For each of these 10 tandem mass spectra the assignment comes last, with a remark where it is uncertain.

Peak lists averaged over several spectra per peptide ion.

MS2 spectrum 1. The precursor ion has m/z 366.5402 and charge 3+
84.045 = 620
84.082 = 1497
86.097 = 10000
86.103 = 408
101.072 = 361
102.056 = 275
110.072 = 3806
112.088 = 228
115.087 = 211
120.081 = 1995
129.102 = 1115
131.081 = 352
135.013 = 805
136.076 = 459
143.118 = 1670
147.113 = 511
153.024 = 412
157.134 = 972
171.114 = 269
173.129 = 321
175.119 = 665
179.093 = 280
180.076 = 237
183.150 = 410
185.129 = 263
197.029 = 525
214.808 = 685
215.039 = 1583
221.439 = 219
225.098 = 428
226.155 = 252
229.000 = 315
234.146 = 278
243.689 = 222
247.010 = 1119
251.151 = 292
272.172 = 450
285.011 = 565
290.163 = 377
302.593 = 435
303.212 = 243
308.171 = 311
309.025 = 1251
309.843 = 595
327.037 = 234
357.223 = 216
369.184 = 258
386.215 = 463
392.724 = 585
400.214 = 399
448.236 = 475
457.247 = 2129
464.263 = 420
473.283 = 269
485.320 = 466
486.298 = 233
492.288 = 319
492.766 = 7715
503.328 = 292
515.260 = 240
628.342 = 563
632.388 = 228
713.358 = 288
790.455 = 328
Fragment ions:
175.119  y1
272.172  y2
386.215  y3
515.260  y4
628.342  y5
392.724  y6^2
457.247  y7^2
492.766  y8^2
185.129  b2
369.184  y3-NH3
448.236  y7-H2O^2
157.134  a2
84.045  immonium E-H2O
86.097  immonium L/I
102.056  immonium E
112.088  immonium R-NH3
Top hit: LAERLENPR (firm)
Elemental formula: C46H80N16O15

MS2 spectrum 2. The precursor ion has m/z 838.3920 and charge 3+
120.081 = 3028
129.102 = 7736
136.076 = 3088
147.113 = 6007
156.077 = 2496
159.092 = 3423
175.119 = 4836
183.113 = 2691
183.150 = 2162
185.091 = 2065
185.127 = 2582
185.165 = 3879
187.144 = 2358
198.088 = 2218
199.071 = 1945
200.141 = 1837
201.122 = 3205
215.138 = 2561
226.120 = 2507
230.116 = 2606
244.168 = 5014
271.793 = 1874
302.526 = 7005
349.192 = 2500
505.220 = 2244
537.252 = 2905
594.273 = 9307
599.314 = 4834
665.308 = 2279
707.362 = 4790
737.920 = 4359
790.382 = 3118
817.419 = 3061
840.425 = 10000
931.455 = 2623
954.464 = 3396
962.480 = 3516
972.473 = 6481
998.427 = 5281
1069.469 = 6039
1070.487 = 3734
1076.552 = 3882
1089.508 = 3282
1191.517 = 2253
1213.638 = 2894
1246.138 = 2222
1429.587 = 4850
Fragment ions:
147.113  y1
349.192  y3
537.252  y5
594.273  y6
707.362  y7
998.427  y9
1069.469  y10
1429.587  y14
129.102  y1-H2O
226.120  b2-NH3
954.464  b10-NH3
1070.487  y10 13C
Top hit: KNGQAVGTNTIGSSEAC[+57.0215]MLGGMAMK (good)
Elemental formula: C100H173N31O36S4

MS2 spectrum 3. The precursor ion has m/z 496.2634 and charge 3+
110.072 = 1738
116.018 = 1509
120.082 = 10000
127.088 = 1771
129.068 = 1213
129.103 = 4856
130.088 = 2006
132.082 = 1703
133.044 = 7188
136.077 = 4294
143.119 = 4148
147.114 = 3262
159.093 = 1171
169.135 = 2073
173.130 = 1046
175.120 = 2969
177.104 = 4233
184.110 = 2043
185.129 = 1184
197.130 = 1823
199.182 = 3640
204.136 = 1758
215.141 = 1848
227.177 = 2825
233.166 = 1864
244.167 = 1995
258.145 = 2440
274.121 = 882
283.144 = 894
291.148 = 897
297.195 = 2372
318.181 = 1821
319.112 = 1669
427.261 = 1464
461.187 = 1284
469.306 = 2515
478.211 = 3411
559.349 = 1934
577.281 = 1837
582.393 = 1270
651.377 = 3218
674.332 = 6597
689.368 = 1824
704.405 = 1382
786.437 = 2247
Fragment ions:
147.114  y1
204.136  y2
318.181  y3
478.211  y4
577.281  y5
674.332  y6
227.177  b2
469.306  b4
582.393  b5
129.103  y1-H2O
130.088  y1-NH3
461.187  y4-NH3
199.182  a2
427.261  int(EIIA)
133.044  immonium C(cam)
Top hit: LLEIIAC[+57.0215]PVC[+57.0215]NGK (firm)
Elemental formula: C64H111N17O19S2; From protein: UPF0434 protein YcaR (ycaR, P0AAZ7); Species: Escherichia coli

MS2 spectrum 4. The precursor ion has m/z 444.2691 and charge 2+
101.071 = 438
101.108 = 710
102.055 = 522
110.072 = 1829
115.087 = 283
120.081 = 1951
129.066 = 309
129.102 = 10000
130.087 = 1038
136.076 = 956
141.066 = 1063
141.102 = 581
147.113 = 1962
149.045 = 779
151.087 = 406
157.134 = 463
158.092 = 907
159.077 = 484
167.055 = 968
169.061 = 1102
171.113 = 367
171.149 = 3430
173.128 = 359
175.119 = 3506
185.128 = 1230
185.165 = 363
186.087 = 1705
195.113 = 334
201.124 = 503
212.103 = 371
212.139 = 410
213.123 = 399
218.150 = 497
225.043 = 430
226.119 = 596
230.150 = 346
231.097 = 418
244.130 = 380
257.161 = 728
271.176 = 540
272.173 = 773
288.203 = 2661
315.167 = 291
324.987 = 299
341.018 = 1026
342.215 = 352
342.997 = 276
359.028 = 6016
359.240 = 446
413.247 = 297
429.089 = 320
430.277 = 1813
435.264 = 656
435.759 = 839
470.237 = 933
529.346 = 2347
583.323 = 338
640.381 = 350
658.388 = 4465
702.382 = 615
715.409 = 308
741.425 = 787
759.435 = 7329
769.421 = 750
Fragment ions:
175.119  y1
288.203  y2
359.240  y3
430.277  y4
529.346  y5
658.388  y6
759.435  y7
230.150  b2
158.092  y1-NH3
271.176  y2-NH3
342.215  y3-NH3
413.247  y4-NH3
640.381  y6-H2O
741.425  y7-H2O
212.139  b2-H2O
213.123  b2-NH3
101.108  a1
435.264  precursor-H2O^2
435.759  precursor-NH3^2
102.055  immonium E
Top hit: KTEVAALR (firm)
Elemental formula: C38H70N12O12; From protein: Methylglyoxal reductase YeaE (yeaE, P76234); Species: Escherichia coli

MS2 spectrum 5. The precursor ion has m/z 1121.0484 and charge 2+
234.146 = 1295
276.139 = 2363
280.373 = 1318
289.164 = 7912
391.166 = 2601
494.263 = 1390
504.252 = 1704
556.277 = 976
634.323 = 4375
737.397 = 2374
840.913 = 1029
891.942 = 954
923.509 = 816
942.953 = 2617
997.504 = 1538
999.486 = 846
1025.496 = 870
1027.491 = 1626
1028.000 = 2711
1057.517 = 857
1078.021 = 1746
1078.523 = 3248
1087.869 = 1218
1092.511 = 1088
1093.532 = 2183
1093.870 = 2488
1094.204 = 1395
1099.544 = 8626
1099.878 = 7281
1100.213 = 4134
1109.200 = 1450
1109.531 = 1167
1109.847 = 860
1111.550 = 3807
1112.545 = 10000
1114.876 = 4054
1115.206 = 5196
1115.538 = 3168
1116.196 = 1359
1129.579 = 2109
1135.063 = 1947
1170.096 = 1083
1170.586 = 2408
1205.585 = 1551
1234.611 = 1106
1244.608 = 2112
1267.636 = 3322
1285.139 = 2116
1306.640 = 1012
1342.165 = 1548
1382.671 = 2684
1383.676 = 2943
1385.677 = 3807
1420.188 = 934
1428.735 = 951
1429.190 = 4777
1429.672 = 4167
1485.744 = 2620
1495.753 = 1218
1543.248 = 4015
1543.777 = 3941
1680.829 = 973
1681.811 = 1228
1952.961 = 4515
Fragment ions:
289.164  y2
1129.579  y9
1244.608  y10
942.953  y15^2
997.504  b8
1952.961  b16
840.913  y14-H2O^2
1025.496  b17-NH3^2
Top hit: KVEWPELDDAQRQELDNR (tentative)

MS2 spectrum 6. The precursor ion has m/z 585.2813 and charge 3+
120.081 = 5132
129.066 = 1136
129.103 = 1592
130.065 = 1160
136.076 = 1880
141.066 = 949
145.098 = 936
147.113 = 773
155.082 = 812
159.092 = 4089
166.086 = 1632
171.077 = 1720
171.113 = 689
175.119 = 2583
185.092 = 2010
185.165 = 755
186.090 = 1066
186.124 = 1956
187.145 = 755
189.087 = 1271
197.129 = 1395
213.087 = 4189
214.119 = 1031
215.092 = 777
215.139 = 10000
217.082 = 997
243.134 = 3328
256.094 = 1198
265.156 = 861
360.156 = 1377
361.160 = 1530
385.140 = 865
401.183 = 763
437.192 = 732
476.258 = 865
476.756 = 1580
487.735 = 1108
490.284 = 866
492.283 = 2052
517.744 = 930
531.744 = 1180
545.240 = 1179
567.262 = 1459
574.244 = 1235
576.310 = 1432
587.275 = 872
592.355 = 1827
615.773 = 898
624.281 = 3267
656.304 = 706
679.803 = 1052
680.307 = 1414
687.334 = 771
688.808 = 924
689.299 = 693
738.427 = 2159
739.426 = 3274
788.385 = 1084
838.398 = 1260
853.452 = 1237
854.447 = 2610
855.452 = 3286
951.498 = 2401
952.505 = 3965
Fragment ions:
166.086  y1
265.156  y2
838.398  y7
951.498  y8
243.134  b2
679.803  b12-NH3^2
215.139  a2
437.192  int(NHAN)
120.081  immonium F
159.092  immonium W
680.307  b12-NH3^2 13C
Top hit: LEGTDWTIHNHANVF (good)
Elemental formula: C79H112N22O24; From protein: Ribosomal RNA large subunit methyltransferase G (rlmG, P42596); Species: Escherichia coli

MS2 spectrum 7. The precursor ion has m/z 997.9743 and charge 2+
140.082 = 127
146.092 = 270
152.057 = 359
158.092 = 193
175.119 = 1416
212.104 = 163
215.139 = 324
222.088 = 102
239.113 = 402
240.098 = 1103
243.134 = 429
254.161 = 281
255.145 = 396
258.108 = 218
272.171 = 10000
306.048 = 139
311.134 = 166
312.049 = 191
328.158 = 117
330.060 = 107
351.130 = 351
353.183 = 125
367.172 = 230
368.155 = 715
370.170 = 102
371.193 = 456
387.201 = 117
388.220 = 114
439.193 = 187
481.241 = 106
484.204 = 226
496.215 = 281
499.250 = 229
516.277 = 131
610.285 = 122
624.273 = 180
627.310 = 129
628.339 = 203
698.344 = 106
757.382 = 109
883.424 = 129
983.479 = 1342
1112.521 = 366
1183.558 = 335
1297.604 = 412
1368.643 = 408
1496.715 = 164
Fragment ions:
175.119  y1
272.171  y2
387.201  y3
628.339  y5
757.382  y6
983.479  y8
1112.521  y9
1183.558  y10
1297.604  y11
1368.643  y12
1496.715  y13
243.134  b2
371.193  b3
499.250  b4
627.310  b5
698.344  b6
883.424  b8
158.092  y1-NH3
254.161  y2-H2O
255.145  y2-NH3
370.170  y3-NH3
353.183  b3-H2O
481.241  b4-H2O
610.285  b5-NH3
215.139  a2
240.098  int(EQ-H2O)
258.108  int(EQ)
328.158  int(QQA)
484.204  int(PEEQ)
Top hit: LEQQQANAEPEEQIDPR (firm)
Elemental formula: C82H131N25O33

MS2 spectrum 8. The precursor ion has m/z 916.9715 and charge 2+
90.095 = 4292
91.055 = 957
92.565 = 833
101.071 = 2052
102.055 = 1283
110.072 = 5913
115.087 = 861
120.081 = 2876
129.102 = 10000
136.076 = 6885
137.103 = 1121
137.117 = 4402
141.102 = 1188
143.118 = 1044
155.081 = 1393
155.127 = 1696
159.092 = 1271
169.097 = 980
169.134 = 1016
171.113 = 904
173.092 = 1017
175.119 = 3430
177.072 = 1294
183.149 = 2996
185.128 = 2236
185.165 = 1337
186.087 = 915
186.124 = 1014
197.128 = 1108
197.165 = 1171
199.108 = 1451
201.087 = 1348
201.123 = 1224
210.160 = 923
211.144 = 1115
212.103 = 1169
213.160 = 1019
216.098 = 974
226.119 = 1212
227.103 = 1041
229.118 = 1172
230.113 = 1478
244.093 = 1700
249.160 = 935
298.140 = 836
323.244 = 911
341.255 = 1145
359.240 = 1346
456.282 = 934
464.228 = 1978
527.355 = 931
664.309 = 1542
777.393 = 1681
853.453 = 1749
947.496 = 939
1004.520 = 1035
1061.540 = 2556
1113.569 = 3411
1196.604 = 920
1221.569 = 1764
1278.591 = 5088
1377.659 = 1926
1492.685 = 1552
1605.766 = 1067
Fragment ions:
175.119  y1
464.228  y4
664.309  y6
777.393  y7
947.496  y9
1004.520  y10
1061.540  y11
1221.569  y12
1278.591  y13
1377.659  y14
1492.685  y15
1605.766  y16
341.255  b3
456.282  b4
210.160  b2-H2O
211.144  b2-NH3
323.244  b3-H2O
102.055  immonium E
Top hit: KVLDVGC[+57.0215]GGGILAESMAR (firm)
Elemental formula: C76H133N23O25S2; From protein: Ubiquinone biosynthesis O-methyltransferase (ubiG, P17993); Species: Escherichia coli

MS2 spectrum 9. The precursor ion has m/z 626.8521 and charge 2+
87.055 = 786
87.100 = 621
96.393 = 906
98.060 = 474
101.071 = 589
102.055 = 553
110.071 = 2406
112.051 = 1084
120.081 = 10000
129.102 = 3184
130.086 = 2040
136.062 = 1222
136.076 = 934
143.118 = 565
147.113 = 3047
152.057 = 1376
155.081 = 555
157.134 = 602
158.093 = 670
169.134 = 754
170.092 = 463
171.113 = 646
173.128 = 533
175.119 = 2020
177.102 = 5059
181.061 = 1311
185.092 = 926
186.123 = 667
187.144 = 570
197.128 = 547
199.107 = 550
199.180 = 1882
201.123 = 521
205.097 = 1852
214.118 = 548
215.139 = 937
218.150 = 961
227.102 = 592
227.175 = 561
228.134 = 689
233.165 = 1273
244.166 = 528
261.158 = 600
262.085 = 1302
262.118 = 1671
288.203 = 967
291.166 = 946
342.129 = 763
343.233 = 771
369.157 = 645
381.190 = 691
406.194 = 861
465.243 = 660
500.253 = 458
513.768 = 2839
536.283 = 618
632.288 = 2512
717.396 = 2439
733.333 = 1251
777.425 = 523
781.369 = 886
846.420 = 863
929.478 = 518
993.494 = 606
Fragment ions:
147.113  y1
218.150  y2
717.396  y7
929.478  y9
465.243  y9^2
513.768  y10^2
227.175  b2
129.102  y1-H2O
130.086  y1-NH3
201.123  y2-NH3
199.180  a2
Top hit: LIPPDPGMTLAK (good)
Elemental formula: C57H97N13O16S; From protein: DNA polymerase III subunit alpha (dnaE, P10443); Species: Escherichia coli

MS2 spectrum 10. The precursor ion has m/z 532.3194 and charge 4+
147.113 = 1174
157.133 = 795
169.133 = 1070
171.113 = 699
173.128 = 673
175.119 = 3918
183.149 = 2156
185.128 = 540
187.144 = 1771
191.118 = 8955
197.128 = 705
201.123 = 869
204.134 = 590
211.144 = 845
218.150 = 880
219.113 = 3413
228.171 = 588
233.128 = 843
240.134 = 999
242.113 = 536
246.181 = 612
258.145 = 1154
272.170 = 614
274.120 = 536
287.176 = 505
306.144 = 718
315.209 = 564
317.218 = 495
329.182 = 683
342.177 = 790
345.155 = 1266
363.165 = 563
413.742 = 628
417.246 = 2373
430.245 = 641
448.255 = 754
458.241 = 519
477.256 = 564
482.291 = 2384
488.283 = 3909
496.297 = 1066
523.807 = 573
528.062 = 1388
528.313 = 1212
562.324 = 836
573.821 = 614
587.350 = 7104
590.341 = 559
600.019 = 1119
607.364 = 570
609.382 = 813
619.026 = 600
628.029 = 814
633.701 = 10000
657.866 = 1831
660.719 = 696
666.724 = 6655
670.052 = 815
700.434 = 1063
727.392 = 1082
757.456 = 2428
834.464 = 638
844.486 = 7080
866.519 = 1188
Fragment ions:
175.119  y1
607.364  y4
573.821  y10^2
657.866  y12^2
562.324  y15^3
600.019  y16^3
633.701  y17^3
666.724  y18^3
228.171  b2
477.256  y3-NH3
590.341  y4-NH3
834.464  y15-NH3^2
211.144  b2-NH3
528.062  precursor-NH3^4
240.134  int(APA)
258.145  int(TGV)
528.313  precursor-NH3^4 13C
Top hit: KVTLTLRPAPANTGVIYRR (firm)
Elemental formula: C95H164N30O25; From protein: UDP-3-O-acyl-N-acetylglucosamine deacetylase (lpxC, P0A725); Species: Escherichia coli

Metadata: The sample was sourced from Escherichia coli. Ions fragmented via HCD.